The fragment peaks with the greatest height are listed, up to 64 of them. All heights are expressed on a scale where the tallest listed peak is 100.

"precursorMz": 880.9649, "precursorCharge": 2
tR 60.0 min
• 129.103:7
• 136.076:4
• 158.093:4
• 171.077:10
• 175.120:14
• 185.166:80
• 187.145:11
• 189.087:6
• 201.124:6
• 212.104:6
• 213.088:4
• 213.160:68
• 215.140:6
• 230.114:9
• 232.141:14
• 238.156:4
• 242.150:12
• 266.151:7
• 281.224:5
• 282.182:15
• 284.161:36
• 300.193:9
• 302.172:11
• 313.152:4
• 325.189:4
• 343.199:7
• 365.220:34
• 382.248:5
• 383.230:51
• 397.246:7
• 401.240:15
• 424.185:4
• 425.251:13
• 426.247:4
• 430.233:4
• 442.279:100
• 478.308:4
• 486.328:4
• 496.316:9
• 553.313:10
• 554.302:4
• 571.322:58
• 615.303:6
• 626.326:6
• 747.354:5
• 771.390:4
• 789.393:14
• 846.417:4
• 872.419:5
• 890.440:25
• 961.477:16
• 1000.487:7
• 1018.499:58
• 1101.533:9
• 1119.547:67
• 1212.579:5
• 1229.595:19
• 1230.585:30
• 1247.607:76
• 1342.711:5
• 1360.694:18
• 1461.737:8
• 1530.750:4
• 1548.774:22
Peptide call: VISTIQTGATW[Dioxidation]EPLGR - fairly confident
Calculated mass: 1759.9105 Da
Mass error: +2.7 ppm
Explained intensity: 88%
Cleavages seen: 13 of 15
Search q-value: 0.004
Interpreted peaks:
175.120  y1 +R
232.141  y2 +G
442.279  y4 +PL
571.322  y5 +E
789.393  y6 +W[Dioxidation]
890.440  y7 +T
961.477  y8 +A
1018.499  y9 +G
1119.547  y10 +T
1247.607  y11 +Q
1360.694  y12 +I
1461.737  y13 +T
1548.774  y14 +S
213.160  b2 +VI
300.193  b3 +S
401.240  b4 +T
158.093  y1-NH3
425.251  y4-NH3
553.313  y5-H2O
1000.487  y9-H2O
1101.533  y10-H2O
1229.595  y11-H2O
1230.585  y11-NH3
615.303  y11-H2O++
1530.750  y14-H2O
282.182  b3-H2O
383.230  b4-H2O
496.316  b5-H2O
185.166  a2
171.077  ST-H2O internal
187.145  TI-CO internal
189.087  ST internal
201.124  IS internal
212.104  QT-H2O internal
215.140  TI internal
230.114  QT internal
242.150  IQ internal
284.161  IST-H2O internal
302.172  IST internal
325.189  TIQ-H2O internal
343.199  TIQ internal
430.233  STIQ internal

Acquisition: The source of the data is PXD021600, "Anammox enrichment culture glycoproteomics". Species listed for the study: Candidatus Kuenenia stuttgartensis and Candidatus Brocadia sapporoensis. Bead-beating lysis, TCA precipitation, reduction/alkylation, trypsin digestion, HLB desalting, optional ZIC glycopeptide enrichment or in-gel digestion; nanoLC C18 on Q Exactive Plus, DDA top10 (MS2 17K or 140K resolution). Sample conditions: material: enrichment culture biomass. Cleavage enzyme: trypsin. The spectra were recorded with HCD fragmentation.